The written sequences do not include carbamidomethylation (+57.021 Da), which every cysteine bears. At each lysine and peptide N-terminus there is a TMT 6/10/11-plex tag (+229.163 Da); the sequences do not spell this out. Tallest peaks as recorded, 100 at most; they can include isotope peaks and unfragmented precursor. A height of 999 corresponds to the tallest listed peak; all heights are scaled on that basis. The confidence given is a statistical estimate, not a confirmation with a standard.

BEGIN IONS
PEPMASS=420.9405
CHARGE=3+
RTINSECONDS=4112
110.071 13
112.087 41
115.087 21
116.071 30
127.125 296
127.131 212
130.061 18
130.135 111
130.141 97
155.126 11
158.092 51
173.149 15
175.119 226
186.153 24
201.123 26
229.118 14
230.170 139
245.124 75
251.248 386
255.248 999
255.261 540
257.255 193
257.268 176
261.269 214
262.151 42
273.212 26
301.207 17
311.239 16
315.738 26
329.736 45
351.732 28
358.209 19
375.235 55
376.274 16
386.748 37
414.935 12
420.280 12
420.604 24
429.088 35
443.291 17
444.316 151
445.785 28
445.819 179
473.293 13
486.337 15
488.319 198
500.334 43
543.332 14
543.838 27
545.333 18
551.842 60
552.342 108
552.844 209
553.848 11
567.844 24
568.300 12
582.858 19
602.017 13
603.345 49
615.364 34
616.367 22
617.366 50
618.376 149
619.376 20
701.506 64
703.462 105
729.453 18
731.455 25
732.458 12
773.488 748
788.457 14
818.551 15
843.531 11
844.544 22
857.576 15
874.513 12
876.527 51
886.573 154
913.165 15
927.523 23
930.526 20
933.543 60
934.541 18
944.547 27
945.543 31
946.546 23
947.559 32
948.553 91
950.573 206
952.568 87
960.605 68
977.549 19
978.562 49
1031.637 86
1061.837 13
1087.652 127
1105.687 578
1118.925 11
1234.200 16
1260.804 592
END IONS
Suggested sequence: AKDILSR
Match confidence: 99%
Not ruled out: n/a
Modified residues: only the fixed ones | Theoretical neutral mass: 1259.7967 Da | Explained intensity: 36% | Bonds covered: 6 of 6 | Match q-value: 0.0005 | Source protein: hexokinase (A0A3Q2CRP7) | Protein positions: 352-358 | Species: Cyprinodon variegatus | Observed mass: 1259.800 Da
Matched peaks: 175.12 y1 | 262.15 y2 | 375.24 y3 | 488.32 y4 | 603.35 y5 | 960.61 y6 | 301.21 b1 | 329.74 b2^2 | 773.49 b3 | 886.57 b4 | 500.33 b5^2 | 158.09 y1-NH3 | 245.12 y2-NH3 | 358.21 y3-NH3 | 273.21 a1 | 414.94 parent-H2O^3 | 1260.80 parent | 112.09 immonium R-NH3 | 230.17 tag ion | 127.13 tag reporter | 127.13 tag reporter | 130.14 tag reporter | 130.14 tag reporter

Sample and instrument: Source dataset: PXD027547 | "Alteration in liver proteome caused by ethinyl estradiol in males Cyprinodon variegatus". Sample from Cyprinodon variegatus. Sample details: run type: fraction series; material: liver; sex: male; TMT mix: 5 ethinyl estradiol 100 ng/L pools and 5 solvent control (DMSO) pools; time: 7 days exposure. The protease here was trypsin. Acquisition instrument: LTQ Orbitrap Elite.